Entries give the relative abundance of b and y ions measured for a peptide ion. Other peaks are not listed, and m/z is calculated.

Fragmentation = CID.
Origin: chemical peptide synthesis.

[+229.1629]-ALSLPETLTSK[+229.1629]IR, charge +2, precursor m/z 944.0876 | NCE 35
(301.207,10%) (b1+)
(414.291,14%) (b2+)
(473.816,4%) (y6++)
(501.323,33%) (b3+)
(614.407,32%) (b4+)
(637.388,5%) (y9++)
(645.461,2%) (y3+)
(693.930,3%) (y10++)
(732.493,3%) (y4+)
(737.446,3%) (y11++)
(793.988,5%) (y12++)
(800.490,4%) (b11++)
(833.541,5%) (y5+)
(840.503,7%) (b6+)
(857.032,7%) (b12++)
(946.625,1%) (y6+)
(1047.672,13%) (y7+)
(1054.635,2%) (b8+)
(1155.682,2%) (b9+)
(1176.715,2%) (y8+)
(1273.768,100%) (y9+)
(1386.852,13%) (y10+)
(1473.884,20%) (y11+)
(1586.968,11%) (y12+)
(1599.972,2%) (b11+)
(1713.056,6%) (b12+)

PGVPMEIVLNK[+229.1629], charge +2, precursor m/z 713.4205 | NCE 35
(254.150,7%) (b3+)
(351.203,1%) (b4+)
(376.276,19%) (y1+)
(472.803,6%) (y6++)
(482.243,3%) (b5+)
(490.319,51%) (y2+)
(538.323,1%) (y7++)
(586.849,100%) (y8++)
(603.403,52%) (y3+)
(611.286,12%) (b6+)
(636.383,11%) (y9++)
(664.894,7%) (y10++)
(702.471,42%) (y4+)
(724.370,8%) (b7+)
(815.555,23%) (y5+)
(823.438,15%) (b8+)
(936.522,15%) (b9+)
(944.598,11%) (y6+)
(1050.565,5%) (b10+)
(1075.638,4%) (y7+)
(1172.691,27%) (y8+)
(1271.760,2%) (y9+)

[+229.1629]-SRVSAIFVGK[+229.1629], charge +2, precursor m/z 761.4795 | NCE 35
(317.202,1%) (b1+)
(376.276,26%) (y1+)
(432.281,5%) (y6++)
(433.297,34%) (y2+)
(473.303,17%) (b2+)
(475.797,1%) (y7++)
(495.800,3%) (b7++)
(532.366,18%) (y3+)
(545.335,4%) (b8++)
(572.372,5%) (b3+)
(573.845,4%) (b9++)
(603.382,8%) (y9++)
(659.404,2%) (b4+)
(679.434,25%) (y4+)
(730.441,100%) (b5+)
(792.518,11%) (y5+)
(843.525,12%) (b6+)
(863.555,10%) (y6+)
(950.587,15%) (y7+)
(990.593,15%) (b7+)
(1049.656,20%) (y8+)
(1089.662,15%) (b8+)
(1146.683,11%) (b9+)
(1205.757,1%) (y9+)

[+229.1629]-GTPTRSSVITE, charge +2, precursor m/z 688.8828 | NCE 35
(249.108,12%) (y2+)
(287.192,4%) (b1+)
(362.192,4%) (y3+)
(371.724,4%) (b5++)
(388.239,16%) (b2+)
(396.217,2%) (y7++)
(415.240,7%) (b6++)
(458.756,16%) (b7++)
(461.261,7%) (y4+)
(485.292,14%) (b3+)
(495.267,12%) (y9++)
(508.290,28%) (b8++)
(545.791,11%) (y10++)
(548.293,5%) (y5+)
(564.832,67%) (b9++)
(586.340,12%) (b4+)
(615.356,100%) (b10++)
(635.325,25%) (y6+)
(742.441,5%) (b5+)
(791.426,2%) (y7+)
(829.473,5%) (b6+)
(916.505,9%) (b7+)
(989.526,26%) (y9+)
(1015.573,12%) (b8+)
(1090.574,2%) (y10+)
(1128.657,21%) (b9+)
(1229.705,4%) (b10+)

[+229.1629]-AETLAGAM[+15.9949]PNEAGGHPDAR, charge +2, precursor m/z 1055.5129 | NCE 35
(430.250,2%) (b2+)
(458.236,2%) (y4+)
(531.298,2%) (b3+)
(644.382,3%) (b4+)
(709.338,1%) (y7+)
(715.419,4%) (b5+)
(772.440,2%) (b6+)
(780.375,3%) (y8+)
(843.477,5%) (b7+)
(990.513,3%) (b8+)
(1023.460,100%) (y10+)
(1120.513,6%) (y11+)
(1267.548,2%) (y12+)
(1330.651,1%) (b11+)
(1395.607,2%) (y14+)
(1466.644,1%) (y15+)
(1652.790,1%) (b15+)
(1864.870,3%) (b17+)

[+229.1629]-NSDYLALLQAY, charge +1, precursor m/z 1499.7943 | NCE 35
(546.272,21%) (b3+)
(709.335,22%) (b4+)
(822.419,41%) (b5+)
(893.457,73%) (b6+)
(1006.541,100%) (b7+)
(1119.625,93%) (b8+)
(1247.683,90%) (b9+)
(1318.720,90%) (b10+)

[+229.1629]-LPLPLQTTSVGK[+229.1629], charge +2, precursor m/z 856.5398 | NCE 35
(343.254,40%) (b1+)
(376.276,4%) (y1+)
(433.297,25%) (y2+)
(440.307,7%) (b2+)
(532.366,8%) (y3+)
(553.391,29%) (b3+)
(580.348,15%) (y9++)
(619.398,14%) (y4+)
(636.890,1%) (y10++)
(650.444,2%) (b4+)
(685.416,17%) (y11++)
(720.445,14%) (y5+)
(763.528,6%) (b5+)
(821.493,19%) (y6+)
(891.586,7%) (b6+)
(949.552,11%) (y7+)
(992.634,3%) (b7+)
(1062.636,3%) (y8+)
(1093.682,2%) (b8+)
(1159.688,58%) (y9+)
(1180.714,3%) (b9+)
(1272.772,3%) (y10+)
(1279.782,4%) (b10+)
(1336.804,2%) (b11+)
(1369.825,100%) (y11+)

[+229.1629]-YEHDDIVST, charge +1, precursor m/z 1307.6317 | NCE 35
(393.234,2%) (b1+)
(522.276,10%) (b2+)
(659.335,9%) (b3+)
(774.362,42%) (b4+)
(786.363,4%) (y7+)
(889.389,100%) (b5+)
(915.405,2%) (y8+)
(1002.473,67%) (b6+)
(1101.541,91%) (b7+)
(1188.573,19%) (b8+)

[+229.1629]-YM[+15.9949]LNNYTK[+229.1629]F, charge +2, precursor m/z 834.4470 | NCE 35
(393.234,17%) (b1+)
(394.231,2%) (y4++)
(508.274,1%) (y6++)
(523.344,22%) (y2+)
(540.269,10%) (b2+)
(624.392,22%) (y3+)
(638.334,2%) (y8++)
(653.353,7%) (b3+)
(751.908,100%) (b8++)
(767.396,27%) (b4+)
(787.455,20%) (y4+)
(881.439,9%) (b5+)
(901.498,20%) (y5+)
(1015.541,26%) (y6+)
(1044.502,10%) (b6+)
(1128.625,19%) (y7+)
(1145.550,9%) (b7+)
(1275.661,10%) (y8+)

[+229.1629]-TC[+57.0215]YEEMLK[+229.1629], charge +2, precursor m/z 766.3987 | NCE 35
(331.218,36%) (b1+)
(375.225,5%) (y4++)
(376.276,100%) (y1+)
(489.360,54%) (y2+)
(491.249,39%) (b2+)
(521.278,4%) (y6++)
(601.293,3%) (y7++)
(620.400,91%) (y3+)
(654.312,45%) (b3+)
(749.443,77%) (y4+)
(783.354,70%) (b4+)
(878.485,43%) (y5+)
(912.397,95%) (b5+)
(1041.549,51%) (y6+)
(1043.438,71%) (b6+)
(1156.522,94%) (b7+)
(1201.579,67%) (y7+)

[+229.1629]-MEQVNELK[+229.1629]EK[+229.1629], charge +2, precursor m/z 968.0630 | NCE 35
(361.211,25%) (b1+)
(376.276,34%) (y1+)
(490.253,14%) (b2+)
(505.318,16%) (y2+)
(609.877,12%) (y6++)
(618.312,80%) (b3+)
(717.380,53%) (b4+)
(723.440,100%) (y8++)
(780.429,53%) (b9++)
(831.423,23%) (b5+)
(862.576,66%) (y3+)
(960.466,38%) (b6+)
(975.660,53%) (y4+)
(1073.550,56%) (b7+)
(1104.703,56%) (y5+)
(1218.746,55%) (y6+)
(1317.814,19%) (y7+)
(1430.808,6%) (b8+)
(1445.873,17%) (y8+)
(1559.850,33%) (b9+)
(1574.915,20%) (y9+)